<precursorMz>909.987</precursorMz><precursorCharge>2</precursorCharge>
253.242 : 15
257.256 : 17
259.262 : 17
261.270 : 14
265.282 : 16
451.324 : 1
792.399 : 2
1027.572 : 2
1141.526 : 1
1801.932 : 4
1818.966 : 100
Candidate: (+304.21)-C(+57.02)NNVGYEINK(+304.21)
Confidence: 90%
Other candidates: none
Modified residues: a TMTpro tag on the N-terminus, carbamidomethylation on C1 and a TMTpro tag on K10
Formula: C66[13C]14H129N17[15N]4O24S
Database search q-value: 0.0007
Neutral mass: 1817.959 Da
Residues the ladder does not order: C1-V4, G5-E7, I8-N9
Ions assigned: [(451.324, "y(1)"), (792.399, "b(4)"), (1027.572, "y(6)"), (1141.526, "b(7)"), (1818.966, "prec")]

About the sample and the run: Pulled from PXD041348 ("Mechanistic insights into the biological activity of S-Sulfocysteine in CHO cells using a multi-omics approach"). Sample species: Cricetulus griseus. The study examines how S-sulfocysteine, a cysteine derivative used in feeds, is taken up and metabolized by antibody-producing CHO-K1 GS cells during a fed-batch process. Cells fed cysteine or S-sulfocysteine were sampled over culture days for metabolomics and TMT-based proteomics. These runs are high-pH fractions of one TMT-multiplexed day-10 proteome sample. Recorded for this sample: run type: fraction series; strain: CHO-K1 GS; material: cells; extract: tryptic peptides, high pH reversed-phase fraction; fraction: fraction 3. Digestion enzyme: trypsin. The mass spectrometer was timsTOF Pro.